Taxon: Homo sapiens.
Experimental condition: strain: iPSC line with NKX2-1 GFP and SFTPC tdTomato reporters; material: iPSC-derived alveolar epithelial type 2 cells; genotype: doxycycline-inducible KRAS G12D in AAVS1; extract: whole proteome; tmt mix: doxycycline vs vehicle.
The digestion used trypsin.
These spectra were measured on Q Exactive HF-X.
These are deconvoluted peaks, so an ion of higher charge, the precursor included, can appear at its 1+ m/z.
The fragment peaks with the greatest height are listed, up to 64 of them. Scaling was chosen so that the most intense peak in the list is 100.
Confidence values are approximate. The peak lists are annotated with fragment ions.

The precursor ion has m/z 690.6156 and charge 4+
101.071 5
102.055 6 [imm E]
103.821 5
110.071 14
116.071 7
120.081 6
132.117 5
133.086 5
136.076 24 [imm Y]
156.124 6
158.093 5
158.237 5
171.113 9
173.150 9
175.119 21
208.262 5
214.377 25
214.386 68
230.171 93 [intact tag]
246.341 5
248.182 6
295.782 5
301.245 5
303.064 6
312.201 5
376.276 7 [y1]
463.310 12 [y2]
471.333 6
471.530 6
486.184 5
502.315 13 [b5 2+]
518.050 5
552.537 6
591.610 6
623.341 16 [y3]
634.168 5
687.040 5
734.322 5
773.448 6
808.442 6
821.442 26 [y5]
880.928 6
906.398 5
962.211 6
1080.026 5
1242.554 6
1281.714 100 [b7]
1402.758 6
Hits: {"(tmt)-SEVK(tmt)TYDPSGDSTLPTC(cam)SK(tmt)": 0.90}
Precursor mass error: +1.1 ppm
Explained intensity: 48%
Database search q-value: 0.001
Organism: Homo sapiens
Measured neutral mass: 2758.433 Da
Order not fixed by the main ion series: S1-T5, Y6-D7, P8-L14, P15-T16